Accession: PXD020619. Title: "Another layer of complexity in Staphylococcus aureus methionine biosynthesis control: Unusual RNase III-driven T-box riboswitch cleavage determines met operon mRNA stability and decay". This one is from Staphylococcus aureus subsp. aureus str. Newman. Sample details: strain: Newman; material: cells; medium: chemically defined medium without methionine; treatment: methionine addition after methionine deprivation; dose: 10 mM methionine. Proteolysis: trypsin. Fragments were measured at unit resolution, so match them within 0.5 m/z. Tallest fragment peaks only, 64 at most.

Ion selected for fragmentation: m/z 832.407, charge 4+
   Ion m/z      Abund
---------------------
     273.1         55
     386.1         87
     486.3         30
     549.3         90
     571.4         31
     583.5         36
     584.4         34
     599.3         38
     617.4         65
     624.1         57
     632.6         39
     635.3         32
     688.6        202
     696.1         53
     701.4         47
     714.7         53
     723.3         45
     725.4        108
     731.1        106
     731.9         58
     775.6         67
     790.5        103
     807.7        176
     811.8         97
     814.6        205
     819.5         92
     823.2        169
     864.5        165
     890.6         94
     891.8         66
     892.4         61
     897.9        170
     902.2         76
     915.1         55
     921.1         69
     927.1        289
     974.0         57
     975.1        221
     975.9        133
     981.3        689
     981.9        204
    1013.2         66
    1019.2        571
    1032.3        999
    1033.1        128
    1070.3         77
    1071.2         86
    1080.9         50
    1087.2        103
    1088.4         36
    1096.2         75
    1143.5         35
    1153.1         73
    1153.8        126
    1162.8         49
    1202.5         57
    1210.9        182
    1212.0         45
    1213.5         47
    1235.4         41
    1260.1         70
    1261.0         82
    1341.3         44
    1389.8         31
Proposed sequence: [Carbamidomethyl]-SQIYSTAVDNQPSVDVHVLQGERPMAADNK (0.35); something unlisted (0.65)
Observed mass: 3325.599 Da
Fragment assignments: [(1032.3, "y19++"), (981.3, "y27+++"), (1019.2, "y28+++"), (927.1, "y26+++"), (688.6, "y19+++"), (1210.9, "y22++"), (807.7, "y22+++"), (897.9, "y25+++"), (823.2, "b15-H2O++"), (864.5, "y24+++"), (731.1, "y20+++"), (790.5, "b7-H2O"), (1087.2, "y20-H2O++"), (890.6, "y16++"), (549.3, "b4"), (386.1, "b3"), (1096.2, "y20++"), (1153.1, "y21++"), (1260.1, "y23++"), (273.1, "b2"), (1389.8, "y26++")]